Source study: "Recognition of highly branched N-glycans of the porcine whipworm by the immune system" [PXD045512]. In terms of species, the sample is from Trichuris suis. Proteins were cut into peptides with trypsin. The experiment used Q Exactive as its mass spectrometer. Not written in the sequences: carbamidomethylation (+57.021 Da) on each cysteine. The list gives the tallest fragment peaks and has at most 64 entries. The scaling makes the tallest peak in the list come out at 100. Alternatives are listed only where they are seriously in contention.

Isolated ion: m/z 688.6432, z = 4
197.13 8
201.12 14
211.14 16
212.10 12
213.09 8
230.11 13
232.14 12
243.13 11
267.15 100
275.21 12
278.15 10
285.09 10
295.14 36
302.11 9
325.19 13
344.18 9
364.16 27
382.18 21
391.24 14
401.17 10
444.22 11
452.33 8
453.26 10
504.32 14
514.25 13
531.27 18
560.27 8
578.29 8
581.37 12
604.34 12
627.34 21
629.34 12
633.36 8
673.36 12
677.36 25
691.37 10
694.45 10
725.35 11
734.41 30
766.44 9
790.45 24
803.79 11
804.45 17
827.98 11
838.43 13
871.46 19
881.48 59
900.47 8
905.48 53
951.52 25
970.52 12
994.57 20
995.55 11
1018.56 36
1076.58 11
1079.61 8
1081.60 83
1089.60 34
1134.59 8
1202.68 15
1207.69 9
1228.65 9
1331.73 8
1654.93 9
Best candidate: QTLPSSELLKPLIELALDLCEIKK, 90%
Mods: only the fixed ones
Formula: C124H215N29O38S
Precursor mass error: -2.4 ppm
Matched intensity: 35%
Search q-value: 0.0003
Protein: phosphoglucomutase (alpha-D-glucose-1,6-bisphosphate-dependent) (M513_08234, A0A085M125)
Protein positions: 535-558
Protein's organism: Trichuris suis
Precursor neutral mass: 2750.544 Da
Labelled peaks: 212.10 -> b2-H2O, 213.09 -> b2-NH3, 230.11 -> b2, 275.21 -> y2, 325.19 -> b3-H2O, 401.17 -> int. PSSE, 452.33 -> int. LLKP, 514.25 -> int. PSSEL, 627.34 -> int. PSSELL, 677.36 -> y5, 725.35 -> b7-H2O, 766.44 -> b14-H2O²⁺, 790.45 -> y6, 803.79 -> y21³⁺, 827.98 -> y14²⁺, 838.43 -> b8-H2O, 905.48 -> y7, 951.52 -> b9-H2O, 1018.56 -> y8, 1079.61 -> b10-H2O, 1089.60 -> y9, 1202.68 -> y10, 1331.73 -> y11, 1654.93 -> y14